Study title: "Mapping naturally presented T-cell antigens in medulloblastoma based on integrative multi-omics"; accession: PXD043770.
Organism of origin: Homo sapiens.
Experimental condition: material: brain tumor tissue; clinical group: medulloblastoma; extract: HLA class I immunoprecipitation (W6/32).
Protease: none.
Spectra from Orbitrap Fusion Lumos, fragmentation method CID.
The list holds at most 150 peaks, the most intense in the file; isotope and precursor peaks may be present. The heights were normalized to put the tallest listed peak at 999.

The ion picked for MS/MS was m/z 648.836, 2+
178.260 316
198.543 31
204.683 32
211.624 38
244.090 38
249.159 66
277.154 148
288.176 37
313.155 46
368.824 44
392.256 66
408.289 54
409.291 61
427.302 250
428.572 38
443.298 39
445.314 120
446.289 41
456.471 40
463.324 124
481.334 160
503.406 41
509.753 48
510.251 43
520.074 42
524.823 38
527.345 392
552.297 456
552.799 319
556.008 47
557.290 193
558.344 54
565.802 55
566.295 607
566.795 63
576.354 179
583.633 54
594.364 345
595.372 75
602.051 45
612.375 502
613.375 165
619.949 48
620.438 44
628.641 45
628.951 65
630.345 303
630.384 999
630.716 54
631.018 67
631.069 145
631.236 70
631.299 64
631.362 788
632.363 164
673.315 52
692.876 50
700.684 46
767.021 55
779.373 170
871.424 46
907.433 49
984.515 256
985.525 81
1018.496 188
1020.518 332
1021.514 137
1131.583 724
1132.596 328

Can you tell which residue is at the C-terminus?
It is phenylalanine (F).

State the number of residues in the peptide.
10 residues long.

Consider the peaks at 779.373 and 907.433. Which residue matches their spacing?
Observed 128.060, residue mass 128.059, matched to glutamine (Q).

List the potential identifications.
LYIQTDHLFF (99%)

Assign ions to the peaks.
  1131.58 b(9)
  566.30 b(9)^2
  1020.52 y(8)
  1132.60 b(9)+i
  984.52 b(8)
  557.29 b(9)-H2O^2
  779.37 y(6)
  277.15 b(2)
  1021.51 y(8)+i
  985.53 b(8)+i
  249.16 a(2)
  566.80 b(9)^2+i
  907.43 y(7)
  313.16 y(2)
  871.42 b(7)

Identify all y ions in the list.
y2, y6, y7 and y8.

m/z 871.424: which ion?
m/z 871.424 is due to b(7), that is, the first 7 residues (LYIQTDH), charge 1+.

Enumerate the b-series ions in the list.
b2, b7, b8 and b9.